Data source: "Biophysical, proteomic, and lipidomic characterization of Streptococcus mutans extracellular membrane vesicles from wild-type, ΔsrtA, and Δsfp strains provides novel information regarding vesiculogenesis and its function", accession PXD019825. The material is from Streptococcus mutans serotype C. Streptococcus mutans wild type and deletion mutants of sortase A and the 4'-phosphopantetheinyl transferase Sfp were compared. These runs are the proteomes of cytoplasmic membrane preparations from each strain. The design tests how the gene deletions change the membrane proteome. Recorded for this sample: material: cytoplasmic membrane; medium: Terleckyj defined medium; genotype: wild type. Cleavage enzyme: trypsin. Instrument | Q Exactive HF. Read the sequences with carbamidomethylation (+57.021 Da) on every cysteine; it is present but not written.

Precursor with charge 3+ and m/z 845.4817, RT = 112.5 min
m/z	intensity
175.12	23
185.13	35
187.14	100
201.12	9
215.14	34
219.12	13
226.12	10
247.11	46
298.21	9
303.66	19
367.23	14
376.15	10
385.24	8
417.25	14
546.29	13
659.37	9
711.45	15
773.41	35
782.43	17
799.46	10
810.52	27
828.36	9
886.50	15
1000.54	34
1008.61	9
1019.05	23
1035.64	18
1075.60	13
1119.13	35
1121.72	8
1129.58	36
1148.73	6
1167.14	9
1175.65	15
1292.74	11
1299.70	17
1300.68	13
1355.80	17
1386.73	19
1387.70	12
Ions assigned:
* 175.12 = y(1)+ +R
* 417.25 = y(3)+ +LE
* 546.29 = y(4)+ +E
* 659.37 = y(5)+ +L
* 773.41 = y(6)+ +N
* 886.50 = y(7)+ +L
* 1000.54 = y(8)+ +N
* 1129.58 = y(9)+ +E
* 1299.70 = y(11)+ +GL
* 1386.73 = y(12)+ +S
* 1019.05 = y(18)++
* 1075.60 = y(19)++ +I
* 1119.13 = y(20)++ +S
* 1175.65 = y(21)++ +L
* 185.13 = b(2)+ +AL
* 298.21 = b(3)+ +L
* 385.24 = b(4)+ +S
* 711.45 = b(7)+ +IGR
* 810.52 = b(8)+ +V
* 1035.64 = b(10)+ +PQ
* 1148.73 = b(11)+ +L
* 1167.14 = y(21)-NH3++
* 367.23 = b(4)-H2O+
* 201.12 = LS internal
* 226.12 = PQ internal
Rank 1: ALLSIGRVPQLSGLENLNLELER (0.99)
Modified residues: none
Formula: C111H192N32O35
Share of listed intensity explained: 58%
Source protein: Dihydrolipoyl dehydrogenase (lpdA, A0AAX1K1Q3)
Taxon: Streptococcus mutans
Observed mass: 2533.423 Da
Order not fixed by the main ion series: A1-L2, G6-R7, P9-Q10, G13-L14, L21-E22